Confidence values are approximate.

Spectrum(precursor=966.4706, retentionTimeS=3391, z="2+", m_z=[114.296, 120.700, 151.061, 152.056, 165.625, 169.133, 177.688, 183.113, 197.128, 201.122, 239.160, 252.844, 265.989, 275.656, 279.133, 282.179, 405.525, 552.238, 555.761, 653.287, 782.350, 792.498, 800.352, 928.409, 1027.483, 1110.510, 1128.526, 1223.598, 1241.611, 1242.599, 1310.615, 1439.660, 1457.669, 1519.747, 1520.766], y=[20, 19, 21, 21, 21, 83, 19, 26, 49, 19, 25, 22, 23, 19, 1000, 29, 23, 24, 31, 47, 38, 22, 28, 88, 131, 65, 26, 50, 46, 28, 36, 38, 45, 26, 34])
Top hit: AIDDHTFQVTLSEPVPY
Confidence: 99%
Modified residues: none | Elemental formula: C88H130N20O29 | Theoretical neutral mass: 1930.9313 Da | Precursor mass error: -2.4 ppm | Intensity explained: 83% | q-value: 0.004 | Termini: one end was not made by the enzyme
Marked peaks:
169.133: int. PV-CO
183.113: int. VT-H2O
197.128: int. PV
201.122: int. VT
279.133: y2+
552.238: b5+
555.761: b10-H2O++
653.287: b6+
782.350: b7-H2O+
800.352: b7+
928.409: b8+
1027.483: b9+
1110.510: b10-H2O+
1128.526: b10+
1223.598: b11-H2O+
1241.611: b11+
1310.615: b12-H2O+
1439.660: b13-H2O+
1457.669: b13+

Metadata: Digested with trypsin. Precursors were fragmented using HCD; instrument: Q Exactive.